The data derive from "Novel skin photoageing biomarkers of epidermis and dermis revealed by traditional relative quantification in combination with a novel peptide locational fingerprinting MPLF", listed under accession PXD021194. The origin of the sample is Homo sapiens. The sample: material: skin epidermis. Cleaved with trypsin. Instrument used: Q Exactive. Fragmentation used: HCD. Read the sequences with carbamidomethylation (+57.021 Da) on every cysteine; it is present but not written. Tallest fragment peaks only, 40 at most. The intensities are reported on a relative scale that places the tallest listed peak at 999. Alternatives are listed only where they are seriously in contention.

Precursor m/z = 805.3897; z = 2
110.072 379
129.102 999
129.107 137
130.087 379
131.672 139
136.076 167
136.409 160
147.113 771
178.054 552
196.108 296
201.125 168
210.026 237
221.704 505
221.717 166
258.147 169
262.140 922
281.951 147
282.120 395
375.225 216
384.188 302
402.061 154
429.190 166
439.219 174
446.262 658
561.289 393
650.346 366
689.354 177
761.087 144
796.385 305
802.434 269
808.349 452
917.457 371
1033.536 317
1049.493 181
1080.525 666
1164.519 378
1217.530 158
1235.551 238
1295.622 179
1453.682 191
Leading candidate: [+27.9949]-KTGSQYDIQDAIDK (good) or KT[+27.9949]GSQYDIQDAIDK (speculative)
Modified residues: formylation on the N-terminus | Chemical formula: C68H108N18O27 | Calculated monoisotopic mass: 1608.7631 Da | Cleavages seen: 12 of 13 | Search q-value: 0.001 | Protein match: Desmoplakin (DSP, P15924) | Taxon: Homo sapiens | Order not shown by the fragments: S4-Q5
Fragment annotation (top candidate): a1+ (129.102), y1-NH3+ (130.087), imm Y (136.076), y1+ (147.113), b2+ (258.147), y2+ (262.140), y3+ (375.225), b4-H2O+ (384.188), y4+ (446.262), y5+ (561.289), y6+ (689.354), parent-H2O++ (796.385), y7+ (802.434), b7+ (808.349), y8+ (917.457), b9+ (1049.493), y9+ (1080.525), b10+ (1164.519), b11+ (1235.551), y11+ (1295.622), y13+ (1453.682)